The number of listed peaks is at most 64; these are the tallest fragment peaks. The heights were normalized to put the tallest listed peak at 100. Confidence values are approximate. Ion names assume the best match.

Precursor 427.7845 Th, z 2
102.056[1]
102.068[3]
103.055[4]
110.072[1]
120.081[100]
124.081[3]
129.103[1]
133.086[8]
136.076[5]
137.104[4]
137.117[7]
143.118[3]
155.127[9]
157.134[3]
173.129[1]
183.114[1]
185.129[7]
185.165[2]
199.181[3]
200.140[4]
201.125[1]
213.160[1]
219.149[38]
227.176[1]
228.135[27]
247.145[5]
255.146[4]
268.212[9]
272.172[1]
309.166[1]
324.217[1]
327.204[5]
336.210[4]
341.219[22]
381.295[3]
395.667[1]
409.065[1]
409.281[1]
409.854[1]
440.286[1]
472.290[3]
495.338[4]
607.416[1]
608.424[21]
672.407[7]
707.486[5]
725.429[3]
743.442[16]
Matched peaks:
- 120.081: immonium F
- 137.117: y(1)-H2O
- 155.127: y(1)
- 185.165: int. VL-CO
- 199.181: int. LI-CO
- 200.140: int. LN-CO
- 213.160: int. VL
- 219.149: a(2)
- 227.176: int. LI
- 228.135: int. LN
- 247.145: b(2)
- 268.212: y(2)
- 327.204: int. VLN
- 341.219: int. LNL
- 381.295: y(3)
- 440.286: int. VLNL
- 495.338: y(4)
- 608.424: y(5)
- 707.486: y(6)
Call: FVLNLIK(+8)
Chance of being right: 99%
Mods: a heavy SILAC label on K7; Formula: C36[13C]6H71N7[15N]2O9; Theoretical neutral mass: 853.5517 Da; Mass error: +3.2 ppm; Backbone bonds with an ion: 6 of 6; Protein: Ribosome biogenesis protein BRX1 homolog (BRIX1, Q8TDN6); Position in protein: 236-242; Neutral mass: 853.554 Da; Order not shown by the fragments: none

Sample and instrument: Sample conditions: organism: Homo sapiens; hepatitis C virus; strain: Huh7.5; material: cell lysate streptavidin pull-down; extract: biotinylated proteins, streptavidin enrichment, in-gel trypsin digest. The protease used was trypsin. Mass spectrometer Q Exactive, fragmentation HCD.